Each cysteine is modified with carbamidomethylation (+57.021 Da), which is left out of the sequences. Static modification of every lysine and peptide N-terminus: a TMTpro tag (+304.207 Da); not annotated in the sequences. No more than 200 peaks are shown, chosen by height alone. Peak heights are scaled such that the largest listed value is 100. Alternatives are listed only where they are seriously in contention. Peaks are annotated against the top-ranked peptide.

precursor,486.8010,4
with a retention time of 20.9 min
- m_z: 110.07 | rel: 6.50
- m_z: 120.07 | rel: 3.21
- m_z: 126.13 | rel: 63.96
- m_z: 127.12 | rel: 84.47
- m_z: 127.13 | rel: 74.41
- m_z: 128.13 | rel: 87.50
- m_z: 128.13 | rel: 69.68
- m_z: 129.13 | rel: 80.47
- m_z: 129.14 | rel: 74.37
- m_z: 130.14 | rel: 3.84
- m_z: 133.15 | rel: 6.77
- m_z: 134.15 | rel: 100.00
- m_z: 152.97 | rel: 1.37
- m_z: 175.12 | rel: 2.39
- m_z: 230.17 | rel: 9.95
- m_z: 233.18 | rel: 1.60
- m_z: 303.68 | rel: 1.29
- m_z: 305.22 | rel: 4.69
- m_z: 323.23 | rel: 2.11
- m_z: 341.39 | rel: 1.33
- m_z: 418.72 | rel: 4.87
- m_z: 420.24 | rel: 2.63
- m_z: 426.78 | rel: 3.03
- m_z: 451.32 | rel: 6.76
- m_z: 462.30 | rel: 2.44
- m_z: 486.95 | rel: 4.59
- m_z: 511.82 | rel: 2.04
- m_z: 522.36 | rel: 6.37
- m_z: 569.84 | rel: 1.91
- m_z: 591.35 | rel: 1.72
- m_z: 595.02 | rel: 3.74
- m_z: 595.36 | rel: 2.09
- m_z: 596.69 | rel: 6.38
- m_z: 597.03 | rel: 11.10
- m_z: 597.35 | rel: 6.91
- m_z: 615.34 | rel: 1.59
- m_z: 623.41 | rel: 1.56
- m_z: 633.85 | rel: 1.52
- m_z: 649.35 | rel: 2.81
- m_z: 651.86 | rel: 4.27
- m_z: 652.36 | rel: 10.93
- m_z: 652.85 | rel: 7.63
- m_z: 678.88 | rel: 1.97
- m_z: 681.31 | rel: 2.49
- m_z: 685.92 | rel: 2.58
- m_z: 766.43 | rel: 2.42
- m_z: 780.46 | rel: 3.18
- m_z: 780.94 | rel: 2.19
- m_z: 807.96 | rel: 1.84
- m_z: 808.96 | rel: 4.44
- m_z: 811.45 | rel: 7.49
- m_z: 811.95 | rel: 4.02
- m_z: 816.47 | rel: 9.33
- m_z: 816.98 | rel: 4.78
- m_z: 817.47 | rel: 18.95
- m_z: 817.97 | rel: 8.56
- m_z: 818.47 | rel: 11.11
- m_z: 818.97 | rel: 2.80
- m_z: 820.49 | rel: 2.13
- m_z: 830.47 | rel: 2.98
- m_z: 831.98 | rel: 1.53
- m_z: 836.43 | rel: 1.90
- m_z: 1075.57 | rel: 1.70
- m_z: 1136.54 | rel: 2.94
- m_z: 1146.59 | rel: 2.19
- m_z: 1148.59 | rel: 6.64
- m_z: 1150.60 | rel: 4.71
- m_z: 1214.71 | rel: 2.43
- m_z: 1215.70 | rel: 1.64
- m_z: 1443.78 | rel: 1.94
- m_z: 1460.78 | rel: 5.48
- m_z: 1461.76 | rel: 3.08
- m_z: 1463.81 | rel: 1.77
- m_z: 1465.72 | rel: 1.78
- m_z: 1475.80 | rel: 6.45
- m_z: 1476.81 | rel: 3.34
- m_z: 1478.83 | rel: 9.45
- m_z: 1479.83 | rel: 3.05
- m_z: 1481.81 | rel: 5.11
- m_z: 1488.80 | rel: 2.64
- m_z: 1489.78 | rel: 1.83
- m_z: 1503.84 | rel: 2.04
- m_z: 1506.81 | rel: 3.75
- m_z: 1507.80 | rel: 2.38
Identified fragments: 451.32 y1+, 522.36 y2+, 766.43 y4+, 420.24 b1+, 426.78 b2++, 462.30 b3++, 305.22 cleaved tag, 126.13 reporter ion, 127.12 reporter ion, 127.13 reporter ion, 128.13 reporter ion, 128.13 reporter ion, 129.13 reporter ion, 129.14 reporter ion, 130.14 reporter ion, 133.15 reporter ion, 134.15 reporter ion
What it could be:
1. DKAVRDEAK [high]
PTMs: only the fixed ones; Molecular formula: C66[13C]21H149N17[15N]6O25; Monoisotopic mass: 1943.1622 Da; Bonds covered: 6 of 8; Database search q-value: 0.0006; Species: Mus musculus; Order not shown by the fragments: V4-R5, D6-E7

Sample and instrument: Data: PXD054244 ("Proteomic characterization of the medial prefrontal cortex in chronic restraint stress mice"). The biological source of the sample is Mus musculus. The digesting enzyme was trypsin. Acquisition was done on Orbitrap Fusion Lumos.